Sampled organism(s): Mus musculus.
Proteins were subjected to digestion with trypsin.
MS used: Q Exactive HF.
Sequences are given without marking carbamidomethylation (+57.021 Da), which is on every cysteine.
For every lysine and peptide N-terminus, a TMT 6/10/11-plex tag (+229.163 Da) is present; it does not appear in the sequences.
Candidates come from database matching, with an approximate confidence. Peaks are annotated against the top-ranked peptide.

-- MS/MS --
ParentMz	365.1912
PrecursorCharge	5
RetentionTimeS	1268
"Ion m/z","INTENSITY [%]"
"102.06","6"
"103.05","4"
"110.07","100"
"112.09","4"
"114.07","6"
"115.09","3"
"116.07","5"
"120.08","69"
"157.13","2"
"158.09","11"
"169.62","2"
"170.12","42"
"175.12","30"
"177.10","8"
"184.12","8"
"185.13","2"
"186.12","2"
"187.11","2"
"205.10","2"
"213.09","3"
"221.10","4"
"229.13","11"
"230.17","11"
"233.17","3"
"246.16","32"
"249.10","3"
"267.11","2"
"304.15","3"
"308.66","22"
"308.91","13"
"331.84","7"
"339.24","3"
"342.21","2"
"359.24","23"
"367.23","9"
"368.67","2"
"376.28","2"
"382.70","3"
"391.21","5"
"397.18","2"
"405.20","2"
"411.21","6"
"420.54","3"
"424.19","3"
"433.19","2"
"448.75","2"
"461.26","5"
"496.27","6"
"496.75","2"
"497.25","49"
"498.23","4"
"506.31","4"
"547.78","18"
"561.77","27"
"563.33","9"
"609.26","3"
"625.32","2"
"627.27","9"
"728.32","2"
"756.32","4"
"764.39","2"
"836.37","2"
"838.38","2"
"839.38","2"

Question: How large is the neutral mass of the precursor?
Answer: Subtract 1.00728 from the m/z and multiply the result by 5: 1820.920 Da.

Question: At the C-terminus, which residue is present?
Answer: Arginine [R].

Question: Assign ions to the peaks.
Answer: 175.12 y1+ +R, 246.16 y2+ +A, 359.24 y3+ +I, 506.31 y4+ +F, 563.33 y5+ +G, 367.23 b1+ +H, 184.12 b1++, 496.27 b2+ +E, 625.32 b3+ +E, 391.21 b4++ +R, 497.25 b6++ +PD, 331.84 b6+++, 561.77 b7++ +E, 420.54 b8+++ +H, 158.09 y1-NH3+, 229.13 y2-NH3+, 342.21 y3-NH3+, 304.15 b3-H2O++, 764.39 b4-NH3+, 382.70 b4-NH3++, 339.24 a1+, 157.13 internal IA-CO, 177.10 internal GF-CO, 185.13 internal IA, 205.10 internal GF, 213.09 internal PD, 249.10 internal EH-H2O, 267.11 internal EH, 498.23 internal ERPD, 102.06 immonium E, 110.07 immonium H, 112.09 immonium R-NH3, 120.08 immonium F, 230.17 tag ion

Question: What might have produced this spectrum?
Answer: HEERPDEHGFIAR (99%)

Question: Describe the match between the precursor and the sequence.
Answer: From the calculated m/z, 365.1897, an error of +4.1 ppm follows.